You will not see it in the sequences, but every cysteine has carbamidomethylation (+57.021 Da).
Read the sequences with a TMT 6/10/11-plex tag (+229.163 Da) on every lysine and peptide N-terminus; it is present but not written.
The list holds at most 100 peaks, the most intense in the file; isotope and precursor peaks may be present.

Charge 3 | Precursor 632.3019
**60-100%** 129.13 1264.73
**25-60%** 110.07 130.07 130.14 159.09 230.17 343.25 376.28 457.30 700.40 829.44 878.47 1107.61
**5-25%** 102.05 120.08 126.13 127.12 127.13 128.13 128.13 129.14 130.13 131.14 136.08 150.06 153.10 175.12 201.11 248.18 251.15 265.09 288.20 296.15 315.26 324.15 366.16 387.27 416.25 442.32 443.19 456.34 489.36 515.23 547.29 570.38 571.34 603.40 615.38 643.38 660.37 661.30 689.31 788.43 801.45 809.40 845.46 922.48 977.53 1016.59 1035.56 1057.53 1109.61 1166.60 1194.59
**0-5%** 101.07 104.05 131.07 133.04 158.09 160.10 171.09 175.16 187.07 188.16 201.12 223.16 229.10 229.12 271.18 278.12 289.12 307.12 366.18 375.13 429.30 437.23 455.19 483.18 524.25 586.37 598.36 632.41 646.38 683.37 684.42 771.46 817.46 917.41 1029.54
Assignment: LNWGEPMHWHLDM
Reliability: 99%
PTMs: only the fixed ones
Molecular formula: C84[13C]4H124N21[15N]O21S2
Error: -1.0 ppm
Explained intensity: 47%
Protein: NADH dehydrogenase [ubiquinone] 1 beta subcomplex subunit 8, mitochondrial (NDUFB8, O95169)
Location: 99-111
Taxon: Homo sapiens
Specificity: one end was not made by the enzyme
Annotation:
| m/z | ion |
|---|---|
| 102.05 | immonium E |
| 104.05 | immonium M |
| 110.07 | immonium H |
| 126.13 | tag reporter |
| 127.12 | tag reporter |
| 127.13 | tag reporter |
| 128.13 | tag reporter |
| 128.13 | tag reporter |
| 129.13 | tag reporter |
| 129.14 | tag reporter |
| 130.13 | tag reporter |
| 130.14 | tag reporter |
| 131.14 | tag reporter |
| 150.06 | y1+ |
| 159.09 | immonium W |
| 160.10 | immonium W 13C |
| 230.17 | whole tag |
| 265.09 | y2+ |
| 315.26 | a1+ |
| 343.25 | b1+ |
| 366.16 | internal-PMH |
| 366.18 | internal-HLD |
| 429.30 | a2+ |
| 437.23 | internal-WHL |
| 455.19 | internal-MHW |
| 457.30 | b2+ |
| 515.23 | y4+ |
| 615.38 | a3+ |
| 643.38 | b3+ |
| 683.37 | b4-NH3+ |
| 700.40 | b4+ |
| 801.45 | a5+ |
| 829.44 | b5+ |
| 1029.54 | a7+ |
| 1057.53 | b7+ |
| 1166.60 | a8+ |
| 1194.59 | b8+ |

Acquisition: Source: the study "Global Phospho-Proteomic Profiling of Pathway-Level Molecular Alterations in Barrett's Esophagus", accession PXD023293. The sample was sourced from Homo sapiens. Experimental condition: material: esophageal biopsy; multiplexed: Barrett's esophagus, paired adjacent normal and non-Barrett's control biopsies. Proteins were subjected to digestion with trypsin. Data acquired on Q Exactive HF-X. The peak lists were processed by MaxQuant, which moves fragments of known charge to their 1+ m/z.